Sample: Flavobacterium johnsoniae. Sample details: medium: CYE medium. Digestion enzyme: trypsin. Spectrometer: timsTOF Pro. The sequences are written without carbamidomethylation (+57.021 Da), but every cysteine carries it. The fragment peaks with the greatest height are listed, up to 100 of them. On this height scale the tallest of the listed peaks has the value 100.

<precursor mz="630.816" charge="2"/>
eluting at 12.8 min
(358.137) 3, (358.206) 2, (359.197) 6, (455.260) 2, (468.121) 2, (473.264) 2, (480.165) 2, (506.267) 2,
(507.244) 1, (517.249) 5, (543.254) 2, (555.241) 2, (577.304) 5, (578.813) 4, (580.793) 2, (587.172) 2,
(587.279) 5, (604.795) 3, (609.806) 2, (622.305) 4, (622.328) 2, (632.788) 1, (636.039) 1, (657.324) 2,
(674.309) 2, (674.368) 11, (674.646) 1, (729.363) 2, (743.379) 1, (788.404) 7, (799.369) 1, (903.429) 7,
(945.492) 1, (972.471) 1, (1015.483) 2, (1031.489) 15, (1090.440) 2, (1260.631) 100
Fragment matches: 358.137 [internal QDN]; 358.206 [b(3)]; 359.197 [y(3)]; 506.267 [y(4)]; 507.244 [y(9)-H2O++]; 577.304 [y(5)]; 587.279 [b(5)]; 622.305 [precursor-NH3++]; 657.324 [y(6)-NH3]; 674.368 [y(6)]; 788.404 [y(7)]; 903.429 [y(8)]; 1031.489 [y(9)]; 1260.631 [precursor]
Proposed sequence: TKQDNPAFSPR, probability 0.90
Modified residues: none; Matched intensity: 78%; Bond coverage: 7 of 10; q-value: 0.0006; Cleavage: one end was not made by the enzyme; Stretches of unproven order: T1-K2, S9-R11